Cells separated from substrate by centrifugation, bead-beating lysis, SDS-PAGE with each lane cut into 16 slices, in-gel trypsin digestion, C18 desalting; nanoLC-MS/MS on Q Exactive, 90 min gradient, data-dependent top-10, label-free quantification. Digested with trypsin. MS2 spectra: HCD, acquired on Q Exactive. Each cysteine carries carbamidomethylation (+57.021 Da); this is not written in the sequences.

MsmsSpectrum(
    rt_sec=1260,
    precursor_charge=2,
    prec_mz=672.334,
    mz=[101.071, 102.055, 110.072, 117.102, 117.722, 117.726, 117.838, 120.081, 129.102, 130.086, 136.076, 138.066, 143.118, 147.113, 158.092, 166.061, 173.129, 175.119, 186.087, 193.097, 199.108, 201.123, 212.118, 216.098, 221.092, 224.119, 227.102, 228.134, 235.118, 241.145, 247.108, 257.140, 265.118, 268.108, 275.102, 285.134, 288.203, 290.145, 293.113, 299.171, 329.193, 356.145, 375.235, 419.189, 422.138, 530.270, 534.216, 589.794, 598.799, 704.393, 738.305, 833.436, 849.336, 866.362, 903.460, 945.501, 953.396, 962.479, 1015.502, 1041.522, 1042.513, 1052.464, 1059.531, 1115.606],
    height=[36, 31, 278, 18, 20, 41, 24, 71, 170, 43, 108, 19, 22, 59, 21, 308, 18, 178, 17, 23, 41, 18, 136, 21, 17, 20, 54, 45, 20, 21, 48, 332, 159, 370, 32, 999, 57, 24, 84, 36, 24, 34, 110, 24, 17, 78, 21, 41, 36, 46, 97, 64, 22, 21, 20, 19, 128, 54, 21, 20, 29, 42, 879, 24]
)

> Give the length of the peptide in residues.
Residue count: 11.

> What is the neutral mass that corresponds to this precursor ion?
The neutral mass is 1342.653 Da, from (m/z − 1.00728) × 2.

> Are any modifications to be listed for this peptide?
No, nothing to report.

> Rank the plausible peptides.
FHPEETIDTVR
Probability: 99%

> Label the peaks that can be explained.
175.119 is y1, 375.235 is y3, 704.393 is y6, 833.436 is y7, 962.479 is y8, 1059.531 is y9, 530.270 is y9 2+, 598.799 is y10 2+, 285.134 is b2, 158.092 is y1-NH3, 1041.522 is y9-H2O, 1042.513 is y9-NH3, 589.794 is y10-H2O 2+, 1052.464 is b9-H2O, 257.140 is a2, 173.129 is internal TV-CO, 199.108 is internal PE-CO, 201.123 is internal TV, 227.102 is internal PE, 235.118 is internal HP, 356.145 is internal PEE, 102.055 is immonium E, 110.072 is immonium H, 120.081 is immonium F